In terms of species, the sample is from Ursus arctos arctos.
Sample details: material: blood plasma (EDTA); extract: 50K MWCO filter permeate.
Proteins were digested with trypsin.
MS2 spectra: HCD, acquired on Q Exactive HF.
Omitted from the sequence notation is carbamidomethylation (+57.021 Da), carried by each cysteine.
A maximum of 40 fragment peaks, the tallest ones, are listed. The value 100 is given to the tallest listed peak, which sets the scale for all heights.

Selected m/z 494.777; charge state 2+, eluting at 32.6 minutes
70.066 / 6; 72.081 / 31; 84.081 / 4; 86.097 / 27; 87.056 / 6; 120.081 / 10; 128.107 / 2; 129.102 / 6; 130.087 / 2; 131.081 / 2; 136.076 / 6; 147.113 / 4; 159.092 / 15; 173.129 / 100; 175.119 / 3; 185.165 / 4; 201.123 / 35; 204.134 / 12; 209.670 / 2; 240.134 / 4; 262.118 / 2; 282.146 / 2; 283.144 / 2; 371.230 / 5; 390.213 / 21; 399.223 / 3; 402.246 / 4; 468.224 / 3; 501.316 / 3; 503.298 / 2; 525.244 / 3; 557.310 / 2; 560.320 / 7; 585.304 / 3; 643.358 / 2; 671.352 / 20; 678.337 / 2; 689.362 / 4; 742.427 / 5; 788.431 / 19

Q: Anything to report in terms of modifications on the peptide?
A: Yes, the following: formylation on T4.

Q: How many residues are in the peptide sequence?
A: It contains 9 residues.

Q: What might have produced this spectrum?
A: SLVT[+27.9949]GLWGK, probability 90%

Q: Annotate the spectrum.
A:
72.081	imm V
84.081	imm K-NH3
86.097	imm L/I
129.102	y1-H2O+
130.087	y1-NH3+
147.113	y1+
159.092	imm W
173.129	a2+
201.123	b2+
204.134	y2+
390.213	y3+
399.223	int(LVT[+27.9949]G)
503.298	y4+
560.320	y5+
671.352	y6-H2O+
689.362	y6+
788.431	y7+

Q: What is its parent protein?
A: Hemoglobin subunit beta (HBB, P68011, Ursus maritimus), residues 9 to 17; the same sequence is also encoded elsewhere (other genes: 3).